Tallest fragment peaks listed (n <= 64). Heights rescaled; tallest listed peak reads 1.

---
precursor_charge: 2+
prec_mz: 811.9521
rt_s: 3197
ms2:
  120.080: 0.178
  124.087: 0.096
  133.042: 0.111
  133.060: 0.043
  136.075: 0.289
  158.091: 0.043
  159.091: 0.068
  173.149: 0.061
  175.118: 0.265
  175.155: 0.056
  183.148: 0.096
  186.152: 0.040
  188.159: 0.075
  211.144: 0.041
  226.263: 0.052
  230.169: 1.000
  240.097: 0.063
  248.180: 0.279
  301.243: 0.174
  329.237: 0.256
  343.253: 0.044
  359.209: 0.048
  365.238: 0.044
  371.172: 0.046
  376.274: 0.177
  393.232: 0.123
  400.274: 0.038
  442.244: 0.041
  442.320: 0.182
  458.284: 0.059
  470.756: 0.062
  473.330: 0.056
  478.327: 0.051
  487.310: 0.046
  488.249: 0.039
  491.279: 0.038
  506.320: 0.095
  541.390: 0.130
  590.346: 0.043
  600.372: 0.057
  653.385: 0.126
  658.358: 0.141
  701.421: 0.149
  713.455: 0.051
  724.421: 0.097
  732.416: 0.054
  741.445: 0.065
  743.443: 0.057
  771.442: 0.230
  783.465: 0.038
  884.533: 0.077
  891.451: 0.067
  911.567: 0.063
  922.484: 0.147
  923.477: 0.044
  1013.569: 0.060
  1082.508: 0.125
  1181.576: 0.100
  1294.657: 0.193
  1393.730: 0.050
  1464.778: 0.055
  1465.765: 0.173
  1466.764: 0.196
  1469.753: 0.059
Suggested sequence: [TMT6plex]-VLVC[Carbamidomethyl]PIYTC[Carbamidomethyl]LR (prob. 99%)
Molecular formula: C70[13C]4H124N17[15N]O18S2 | Theoretical neutral mass: 1621.8887 Da | Precursor error: +0.6 ppm | Cleavages seen: 5 of 10 | Protein: CBP80/20-dependent translation initiation factor (CTIF, O43310) | Residues: 498-508 | Precursor neutral mass: 1621.890 Da | Stretches of unproven order: P5-L10
Assignments:
175.12	y1
922.48	y7
1082.51	y8
1181.58	y9
1294.66	y10
329.24	b1
442.32	b2
541.39	b3
701.42	b4
158.09	y1-NH3
301.24	a1
371.17	internal-C[Carbamidomethyl]PI
133.04	C(cam) immonium
136.08	Y immonium
230.17	whole tag

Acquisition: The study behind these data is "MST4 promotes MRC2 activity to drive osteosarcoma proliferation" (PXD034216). The sample was taken from Homo sapiens. The sample: strain: SaOS-2; material: osteosarcoma cells; tmt mix: MST4 overexpression and empty vector control, three replicates each. For digestion, trypsin was used. Instrument = Orbitrap Fusion; fragmentation = HCD.